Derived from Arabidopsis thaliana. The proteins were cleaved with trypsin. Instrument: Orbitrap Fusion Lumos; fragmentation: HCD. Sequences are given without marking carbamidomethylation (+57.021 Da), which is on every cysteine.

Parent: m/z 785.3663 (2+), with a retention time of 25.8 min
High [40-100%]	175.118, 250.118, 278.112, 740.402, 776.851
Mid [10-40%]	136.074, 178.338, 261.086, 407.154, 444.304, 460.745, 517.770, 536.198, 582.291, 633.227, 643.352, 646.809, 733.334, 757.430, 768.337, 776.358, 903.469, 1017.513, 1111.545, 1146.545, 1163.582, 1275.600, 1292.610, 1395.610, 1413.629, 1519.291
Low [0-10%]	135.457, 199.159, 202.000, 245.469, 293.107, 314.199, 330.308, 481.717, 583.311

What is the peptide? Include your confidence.
NYEENYPSELRR (confident)

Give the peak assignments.
175.118 y1+, 444.304 y3+, 757.430 y6+, 460.745 y7++, 517.770 y8++, 1163.582 y9+, 582.291 y9++, 1292.610 y10+, 646.809 y10++, 278.112 b2+, 407.154 b3+, 536.198 b4+, 1395.610 b11+, 643.352 y5-NH3+, 740.402 y6-NH3+, 903.469 y7-NH3+, 1017.513 y8-NH3+, 1146.545 y9-NH3+, 1275.600 y10-NH3+, 261.086 b2-NH3+, 250.118 a2+, 776.358 precursor-H2O++, 776.851 precursor-NH3++, 136.074 imm. Y